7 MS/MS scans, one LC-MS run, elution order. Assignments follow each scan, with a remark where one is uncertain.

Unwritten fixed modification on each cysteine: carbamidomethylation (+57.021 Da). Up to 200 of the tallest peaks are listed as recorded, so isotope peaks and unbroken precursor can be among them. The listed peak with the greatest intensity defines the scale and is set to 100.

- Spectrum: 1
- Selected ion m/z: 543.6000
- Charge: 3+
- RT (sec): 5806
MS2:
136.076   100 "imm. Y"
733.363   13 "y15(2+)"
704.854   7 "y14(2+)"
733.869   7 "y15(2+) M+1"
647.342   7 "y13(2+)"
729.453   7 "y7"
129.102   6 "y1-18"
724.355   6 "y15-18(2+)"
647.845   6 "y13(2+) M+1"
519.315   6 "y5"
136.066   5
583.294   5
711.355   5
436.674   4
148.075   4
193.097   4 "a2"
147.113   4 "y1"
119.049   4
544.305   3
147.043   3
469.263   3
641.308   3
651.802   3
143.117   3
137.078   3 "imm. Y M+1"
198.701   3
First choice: YGDGGADLLPLTGLTK and a calcium ion in place of two protons (+37.947 Da), position not fixed by the fragments, weak

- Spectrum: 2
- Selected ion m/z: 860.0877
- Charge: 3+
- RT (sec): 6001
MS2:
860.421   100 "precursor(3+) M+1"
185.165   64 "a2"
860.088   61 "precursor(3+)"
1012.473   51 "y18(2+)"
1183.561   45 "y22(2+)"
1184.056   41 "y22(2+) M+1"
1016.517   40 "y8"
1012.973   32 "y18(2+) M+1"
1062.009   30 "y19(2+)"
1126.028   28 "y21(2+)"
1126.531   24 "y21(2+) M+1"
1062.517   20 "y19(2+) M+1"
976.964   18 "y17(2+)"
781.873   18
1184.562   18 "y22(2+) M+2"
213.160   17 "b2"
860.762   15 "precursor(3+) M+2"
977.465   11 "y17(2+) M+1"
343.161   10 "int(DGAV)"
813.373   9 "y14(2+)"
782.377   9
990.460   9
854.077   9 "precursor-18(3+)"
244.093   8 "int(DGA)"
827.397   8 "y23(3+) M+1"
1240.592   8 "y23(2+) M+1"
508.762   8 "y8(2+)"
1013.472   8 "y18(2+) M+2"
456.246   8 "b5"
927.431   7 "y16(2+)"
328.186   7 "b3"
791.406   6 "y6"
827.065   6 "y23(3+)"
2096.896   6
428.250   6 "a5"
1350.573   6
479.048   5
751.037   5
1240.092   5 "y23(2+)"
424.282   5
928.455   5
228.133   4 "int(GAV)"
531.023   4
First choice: VLDGAVAVLDAQSGVEPQTETVWR with a calcium ion in place of two protons (+37.947 Da) (unlocalised), weak

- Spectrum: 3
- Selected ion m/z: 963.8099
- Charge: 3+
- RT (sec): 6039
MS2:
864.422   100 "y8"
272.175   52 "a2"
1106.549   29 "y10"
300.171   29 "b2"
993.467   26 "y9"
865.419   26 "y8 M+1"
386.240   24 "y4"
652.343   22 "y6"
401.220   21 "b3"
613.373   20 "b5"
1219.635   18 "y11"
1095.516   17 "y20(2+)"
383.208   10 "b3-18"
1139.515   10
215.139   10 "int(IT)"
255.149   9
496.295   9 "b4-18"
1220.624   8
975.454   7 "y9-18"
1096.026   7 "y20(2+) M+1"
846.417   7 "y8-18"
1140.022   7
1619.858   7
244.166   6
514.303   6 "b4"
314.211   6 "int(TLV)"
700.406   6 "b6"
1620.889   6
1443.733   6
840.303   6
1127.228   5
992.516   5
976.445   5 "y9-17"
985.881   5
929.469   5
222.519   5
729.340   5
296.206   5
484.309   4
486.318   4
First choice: WITLVSPDDQDGTELLLEPN[+0.9840]EHPAAK, strong

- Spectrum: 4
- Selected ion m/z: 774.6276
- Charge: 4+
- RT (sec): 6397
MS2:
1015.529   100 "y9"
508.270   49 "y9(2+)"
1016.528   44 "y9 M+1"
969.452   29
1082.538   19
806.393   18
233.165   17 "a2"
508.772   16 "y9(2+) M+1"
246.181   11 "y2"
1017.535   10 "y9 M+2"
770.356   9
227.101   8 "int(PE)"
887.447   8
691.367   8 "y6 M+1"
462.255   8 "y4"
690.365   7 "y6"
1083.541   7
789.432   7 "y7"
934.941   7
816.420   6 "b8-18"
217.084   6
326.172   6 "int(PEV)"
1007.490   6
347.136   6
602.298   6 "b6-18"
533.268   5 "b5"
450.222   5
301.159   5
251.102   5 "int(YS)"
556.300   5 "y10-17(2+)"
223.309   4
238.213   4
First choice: LFGNTSITATSETDNYSYIPEVDLTDVK as its M+2 isotope, weak

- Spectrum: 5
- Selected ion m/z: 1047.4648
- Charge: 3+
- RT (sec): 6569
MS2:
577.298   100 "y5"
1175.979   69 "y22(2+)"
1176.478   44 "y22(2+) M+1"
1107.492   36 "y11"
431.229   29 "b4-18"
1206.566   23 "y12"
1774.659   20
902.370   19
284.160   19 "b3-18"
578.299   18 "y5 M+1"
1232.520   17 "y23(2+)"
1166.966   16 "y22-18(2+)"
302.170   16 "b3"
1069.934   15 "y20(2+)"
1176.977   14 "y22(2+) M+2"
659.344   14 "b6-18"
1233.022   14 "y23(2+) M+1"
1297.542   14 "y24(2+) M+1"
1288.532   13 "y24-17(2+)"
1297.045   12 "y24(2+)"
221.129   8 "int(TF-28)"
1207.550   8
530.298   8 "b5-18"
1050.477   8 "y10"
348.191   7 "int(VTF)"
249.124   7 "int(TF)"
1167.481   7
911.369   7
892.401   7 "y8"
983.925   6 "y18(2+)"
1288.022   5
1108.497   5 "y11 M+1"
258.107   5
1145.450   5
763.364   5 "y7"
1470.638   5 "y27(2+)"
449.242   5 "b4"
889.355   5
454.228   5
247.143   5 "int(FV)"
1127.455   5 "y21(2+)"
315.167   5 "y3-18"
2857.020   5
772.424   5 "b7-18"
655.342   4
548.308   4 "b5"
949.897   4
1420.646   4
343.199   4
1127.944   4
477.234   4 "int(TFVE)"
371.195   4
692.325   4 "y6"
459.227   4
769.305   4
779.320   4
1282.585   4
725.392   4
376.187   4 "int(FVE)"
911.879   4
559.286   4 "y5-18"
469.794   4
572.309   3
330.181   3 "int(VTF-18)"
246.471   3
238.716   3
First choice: TVTFVELPDGDEESYTIVGSAEADPFEGK plus a calcium ion in place of two protons (+37.947 Da), site not determined, strong

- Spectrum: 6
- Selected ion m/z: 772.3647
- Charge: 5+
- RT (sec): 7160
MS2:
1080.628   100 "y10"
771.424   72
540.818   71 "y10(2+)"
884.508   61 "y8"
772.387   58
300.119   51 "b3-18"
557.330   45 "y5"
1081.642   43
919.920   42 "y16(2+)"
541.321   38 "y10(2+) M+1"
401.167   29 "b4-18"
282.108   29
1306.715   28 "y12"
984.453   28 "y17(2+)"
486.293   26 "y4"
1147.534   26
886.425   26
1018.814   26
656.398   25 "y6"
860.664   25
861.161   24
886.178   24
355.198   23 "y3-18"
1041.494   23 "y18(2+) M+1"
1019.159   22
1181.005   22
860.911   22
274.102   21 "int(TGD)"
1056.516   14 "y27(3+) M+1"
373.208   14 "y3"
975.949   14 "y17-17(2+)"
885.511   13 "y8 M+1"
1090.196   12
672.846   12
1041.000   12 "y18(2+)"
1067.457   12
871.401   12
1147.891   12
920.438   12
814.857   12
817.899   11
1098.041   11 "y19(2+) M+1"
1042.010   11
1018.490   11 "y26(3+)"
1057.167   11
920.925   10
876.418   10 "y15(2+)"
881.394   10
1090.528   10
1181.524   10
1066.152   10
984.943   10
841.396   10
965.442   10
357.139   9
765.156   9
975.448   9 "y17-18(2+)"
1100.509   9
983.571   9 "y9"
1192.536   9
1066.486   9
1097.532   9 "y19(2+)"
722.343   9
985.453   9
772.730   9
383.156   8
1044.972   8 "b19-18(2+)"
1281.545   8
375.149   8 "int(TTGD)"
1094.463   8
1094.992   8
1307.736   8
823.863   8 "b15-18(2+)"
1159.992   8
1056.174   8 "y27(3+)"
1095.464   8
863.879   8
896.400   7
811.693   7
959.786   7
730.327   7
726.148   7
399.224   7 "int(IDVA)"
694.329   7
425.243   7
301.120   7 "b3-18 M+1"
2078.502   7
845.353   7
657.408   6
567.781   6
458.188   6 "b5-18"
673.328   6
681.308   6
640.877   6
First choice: DTTTGDTLCDEKDLVILESMEFPEPVIDVAIEPK plus a calcium ion in place of two protons (+37.947 Da), site not determined, weak

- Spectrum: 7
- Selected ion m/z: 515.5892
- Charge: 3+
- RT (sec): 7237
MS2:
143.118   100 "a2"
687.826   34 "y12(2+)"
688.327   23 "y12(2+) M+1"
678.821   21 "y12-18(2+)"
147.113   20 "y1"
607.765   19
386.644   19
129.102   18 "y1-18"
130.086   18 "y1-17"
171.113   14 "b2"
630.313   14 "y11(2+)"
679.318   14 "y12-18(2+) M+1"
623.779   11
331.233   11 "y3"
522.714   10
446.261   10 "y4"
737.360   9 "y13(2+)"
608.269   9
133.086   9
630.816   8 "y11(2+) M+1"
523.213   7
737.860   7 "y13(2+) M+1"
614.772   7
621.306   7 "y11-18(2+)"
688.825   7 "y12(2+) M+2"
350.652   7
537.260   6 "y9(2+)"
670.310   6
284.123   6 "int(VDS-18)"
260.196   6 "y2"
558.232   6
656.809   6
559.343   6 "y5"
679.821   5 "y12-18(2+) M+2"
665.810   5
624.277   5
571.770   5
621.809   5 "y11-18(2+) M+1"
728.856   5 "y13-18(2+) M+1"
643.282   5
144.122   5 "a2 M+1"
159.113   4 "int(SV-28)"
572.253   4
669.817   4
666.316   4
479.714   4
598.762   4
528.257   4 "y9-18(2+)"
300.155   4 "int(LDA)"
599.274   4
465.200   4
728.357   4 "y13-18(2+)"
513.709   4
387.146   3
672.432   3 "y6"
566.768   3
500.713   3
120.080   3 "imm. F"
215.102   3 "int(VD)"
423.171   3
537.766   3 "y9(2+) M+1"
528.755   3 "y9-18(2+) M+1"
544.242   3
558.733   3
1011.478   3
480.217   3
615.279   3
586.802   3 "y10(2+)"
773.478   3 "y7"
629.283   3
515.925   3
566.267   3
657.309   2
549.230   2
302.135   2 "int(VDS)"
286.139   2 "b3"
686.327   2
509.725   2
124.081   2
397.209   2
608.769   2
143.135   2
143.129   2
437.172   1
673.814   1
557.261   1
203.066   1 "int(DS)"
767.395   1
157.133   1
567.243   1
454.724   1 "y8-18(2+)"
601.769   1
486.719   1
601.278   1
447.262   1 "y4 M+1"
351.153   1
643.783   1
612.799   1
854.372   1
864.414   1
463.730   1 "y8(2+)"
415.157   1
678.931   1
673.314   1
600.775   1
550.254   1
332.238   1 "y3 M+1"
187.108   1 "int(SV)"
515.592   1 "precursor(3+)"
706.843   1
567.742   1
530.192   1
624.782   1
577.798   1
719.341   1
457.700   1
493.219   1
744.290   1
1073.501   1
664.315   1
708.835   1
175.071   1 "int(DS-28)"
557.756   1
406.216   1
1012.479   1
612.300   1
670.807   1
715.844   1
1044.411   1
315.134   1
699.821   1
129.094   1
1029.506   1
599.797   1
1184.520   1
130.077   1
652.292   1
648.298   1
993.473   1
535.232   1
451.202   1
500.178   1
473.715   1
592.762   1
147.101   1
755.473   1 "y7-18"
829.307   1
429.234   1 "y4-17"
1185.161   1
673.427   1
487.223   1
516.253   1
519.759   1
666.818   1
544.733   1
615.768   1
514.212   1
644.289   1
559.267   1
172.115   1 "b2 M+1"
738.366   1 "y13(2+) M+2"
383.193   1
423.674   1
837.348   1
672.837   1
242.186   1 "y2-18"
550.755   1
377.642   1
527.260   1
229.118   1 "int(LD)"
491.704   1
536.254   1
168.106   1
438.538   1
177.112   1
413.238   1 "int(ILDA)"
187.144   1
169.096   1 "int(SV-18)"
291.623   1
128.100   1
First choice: AVDSVFDTILDALK + a calcium ion in place of two protons (+37.947 Da) (site open), strong

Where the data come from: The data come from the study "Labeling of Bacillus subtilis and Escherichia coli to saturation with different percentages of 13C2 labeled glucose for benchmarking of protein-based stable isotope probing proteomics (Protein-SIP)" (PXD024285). Organisms in this study: Escherichia coli and Bacillus subtilis subsp. subtilis 6051-HGW. Benchmark for protein-based stable isotope probing: Escherichia coli and Bacillus subtilis pure cultures were grown to saturation labeling with glucose in which 0 to 10% was replaced by single-carbon labeled 13C2 glucose (eight levels, triplicate cultures). Proteomes were measured to test algorithms estimating 13C content of peptides. The digest was prepared with trypsin. Run on Q Exactive Plus, fragmented with HCD.